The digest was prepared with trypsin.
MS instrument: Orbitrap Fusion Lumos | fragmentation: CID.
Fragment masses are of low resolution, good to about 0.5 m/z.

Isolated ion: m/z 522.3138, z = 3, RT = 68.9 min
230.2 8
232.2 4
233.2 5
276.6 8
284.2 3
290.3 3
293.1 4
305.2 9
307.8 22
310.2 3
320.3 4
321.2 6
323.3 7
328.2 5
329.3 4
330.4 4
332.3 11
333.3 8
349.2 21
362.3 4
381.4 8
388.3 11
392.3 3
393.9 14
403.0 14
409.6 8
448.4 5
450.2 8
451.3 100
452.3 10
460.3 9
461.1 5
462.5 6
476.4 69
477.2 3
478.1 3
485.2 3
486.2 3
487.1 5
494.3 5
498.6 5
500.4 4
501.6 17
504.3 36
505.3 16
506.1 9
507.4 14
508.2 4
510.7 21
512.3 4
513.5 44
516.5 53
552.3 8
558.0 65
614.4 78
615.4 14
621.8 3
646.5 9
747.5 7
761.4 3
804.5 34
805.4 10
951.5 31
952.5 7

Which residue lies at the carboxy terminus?
Lysine, K.

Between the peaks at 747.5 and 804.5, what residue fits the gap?
With a residue mass of 57.0, glycine (G) matches the gap of 57.0.

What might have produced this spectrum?
(+304.21)-VLETGFYK(+304.21)
How sure: 0.95

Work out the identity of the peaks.
451.3 y1; 614.4 y2; 476.4 b6(2+); 558.0 b7(2+); 516.5 parent-18(3+); 804.5 b5; 951.5 b6; 307.8 y2(2+); 403.0 b5(2+); 615.4 y2 isotope; 393.9 b5-18(2+); 805.4 b5 isotope; 452.3 y1 isotope; 646.5 b3; 460.3 y5(2+); 409.6 y4(2+); 381.4 y3(2+); 747.5 b4; 952.5 b6 isotope; 761.4 y3

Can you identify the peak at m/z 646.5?
Peak at m/z 646.5, assigned b3: the first 3 residues (VLE), charge 1+.

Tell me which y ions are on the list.
y1, y2, y3, y4 and y5.